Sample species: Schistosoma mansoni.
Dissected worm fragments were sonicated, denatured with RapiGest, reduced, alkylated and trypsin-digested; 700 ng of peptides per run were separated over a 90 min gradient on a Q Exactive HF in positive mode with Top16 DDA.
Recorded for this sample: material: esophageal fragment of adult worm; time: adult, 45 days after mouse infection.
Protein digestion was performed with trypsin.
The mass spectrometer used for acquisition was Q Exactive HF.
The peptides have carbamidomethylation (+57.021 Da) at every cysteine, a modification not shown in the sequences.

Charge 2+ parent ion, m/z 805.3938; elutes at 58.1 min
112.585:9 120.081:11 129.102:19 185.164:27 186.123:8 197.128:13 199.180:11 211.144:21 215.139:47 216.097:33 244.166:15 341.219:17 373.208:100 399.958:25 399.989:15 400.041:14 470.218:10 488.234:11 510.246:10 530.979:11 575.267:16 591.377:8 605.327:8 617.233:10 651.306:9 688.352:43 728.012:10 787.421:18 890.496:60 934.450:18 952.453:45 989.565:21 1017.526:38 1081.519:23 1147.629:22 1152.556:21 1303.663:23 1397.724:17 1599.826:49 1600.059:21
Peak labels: 373.208 (y3 +PEK) | 488.234 (y4 +D) | 575.267 (y5 +S) | 688.352 (y6 +L) | 787.421 (y7 +V) | 934.450 (y8 +M[Oxidation]) | 1081.519 (y9 +F) | 1152.556 (y10 +A) | 129.102 (y1-H2O) | 470.218 (y4-H2O) | 1017.526 (y9-CH4SO) | 215.139 (a2) | 120.081 (imm F)
Likeliest peptide: EISQAFM[Oxidation]VLSDPEK
Estimated confidence: secure, 99%
Mods: oxidation on M7
Molecular formula: C70H112N16O25S
Cleavages seen: 8 of 13
Organism: Schistosoma mansoni
Measured neutral mass: 1608.773 Da
Order taken from the database: E1-Q4, P12-K14